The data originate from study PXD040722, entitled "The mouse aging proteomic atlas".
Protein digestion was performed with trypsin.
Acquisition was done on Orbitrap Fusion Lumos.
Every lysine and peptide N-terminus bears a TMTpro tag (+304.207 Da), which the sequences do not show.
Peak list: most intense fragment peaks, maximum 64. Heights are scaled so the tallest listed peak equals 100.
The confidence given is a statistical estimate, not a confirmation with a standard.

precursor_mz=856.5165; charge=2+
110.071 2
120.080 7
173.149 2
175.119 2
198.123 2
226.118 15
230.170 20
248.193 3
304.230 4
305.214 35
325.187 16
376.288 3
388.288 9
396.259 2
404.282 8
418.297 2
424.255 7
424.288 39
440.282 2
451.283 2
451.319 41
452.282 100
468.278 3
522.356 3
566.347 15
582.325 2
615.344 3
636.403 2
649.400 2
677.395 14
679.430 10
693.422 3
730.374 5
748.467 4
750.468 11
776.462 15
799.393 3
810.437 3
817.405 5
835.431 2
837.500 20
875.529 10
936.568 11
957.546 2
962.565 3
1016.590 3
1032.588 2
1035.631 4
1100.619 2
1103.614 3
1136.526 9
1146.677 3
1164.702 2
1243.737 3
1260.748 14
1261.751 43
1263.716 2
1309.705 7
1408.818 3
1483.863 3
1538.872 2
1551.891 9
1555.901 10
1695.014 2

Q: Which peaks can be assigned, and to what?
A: y1 +K at 451.319; y2 +D at 566.347; y3 +L at 679.430; y4 +A at 750.468; y5 +S at 837.500; y6 +V at 936.568; y7 +V at 1035.631; y9 +PQ at 1260.748; b1 +F at 452.282; b3 +PQ at 677.395; b4 +V at 776.462; b5 +V at 875.529; b6 +S at 962.565; b8 +AL at 1146.677; a1 at 424.288; a3 at 649.400; a4 at 748.467; int. PQ-28 at 198.123; int. PQ at 226.118; int. PQV at 325.187; int. PQVV at 424.255; int. PQVVSA at 582.325; F immonium at 120.080; intact tag at 305.214

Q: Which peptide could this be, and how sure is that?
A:
- FPQVVSALDK, firm, 99%

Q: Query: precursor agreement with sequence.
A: With a calculated m/z of 856.5156, the error comes to +1.1 ppm.